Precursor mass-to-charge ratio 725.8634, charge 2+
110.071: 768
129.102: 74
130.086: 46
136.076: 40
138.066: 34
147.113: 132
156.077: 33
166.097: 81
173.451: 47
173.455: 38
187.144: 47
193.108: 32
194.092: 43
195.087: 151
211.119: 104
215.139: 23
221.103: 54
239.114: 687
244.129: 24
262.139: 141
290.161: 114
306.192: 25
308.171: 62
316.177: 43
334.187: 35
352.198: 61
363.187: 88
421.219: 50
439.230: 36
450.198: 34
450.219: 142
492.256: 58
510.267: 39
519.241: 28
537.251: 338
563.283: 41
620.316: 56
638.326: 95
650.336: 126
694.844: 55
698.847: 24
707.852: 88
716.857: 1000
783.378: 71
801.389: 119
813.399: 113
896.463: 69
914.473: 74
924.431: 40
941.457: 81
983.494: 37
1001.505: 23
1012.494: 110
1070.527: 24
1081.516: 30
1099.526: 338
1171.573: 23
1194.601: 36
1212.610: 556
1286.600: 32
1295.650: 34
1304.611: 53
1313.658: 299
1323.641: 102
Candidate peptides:
1) HTLSAQYISSTDK, near certain
Formula: C62H99N17O23
Explained intensity: 87%
Source protein: Porin (SMUL_3013, A0AA86DZD5)
Species: Sulfurospirillum multivorans
Observed mass: 1449.712 Da
Order not fixed by the main ion series: none
Fragment assignments: 147.113 = y1, 262.139 = y2, 363.187 = y3, 450.219 = y4, 537.251 = y5, 650.336 = y6, 813.399 = y7, 941.457 = y8, 1012.494 = y9, 1099.526 = y10, 1212.610 = y11, 1313.658 = y12, 239.114 = b2, 352.198 = b3, 439.230 = b4, 510.267 = b5, 638.326 = b6, 801.389 = b7, 914.473 = b8, 1001.505 = b9, 1304.611 = b12, 129.102 = y1-H2O, 130.086 = y1-NH3, 244.129 = y2-H2O, 519.241 = y5-H2O, 924.431 = y8-NH3, 1081.516 = y10-H2O, 1194.601 = y11-H2O, 1295.650 = y12-H2O, 221.103 = b2-H2O, 334.187 = b3-H2O, 421.219 = b4-H2O, 492.256 = b5-H2O, 620.316 = b6-H2O, 783.378 = b7-H2O, 896.463 = b8-H2O, 983.494 = b9-H2O, 1070.527 = b10-H2O, 1171.573 = b11-H2O, 1286.600 = b12-H2O, 211.119 = a2, 716.857 = p-H2O 2+, 187.144 = internal TL-CO, 215.139 = internal TL, 450.198 = internal SAQY, 110.071 = immonium H, 136.076 = immonium Y

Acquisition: Organisms in this study: Sulfurospirillum multivorans and Sulfurospirillum cavolei NBRC 109482. Sample details: material: cells; extract: crude extract, short SDS gel cleanup. Protease used: trypsin. Mass spectrometer: Orbitrap Fusion. Fragmentation method: HCD.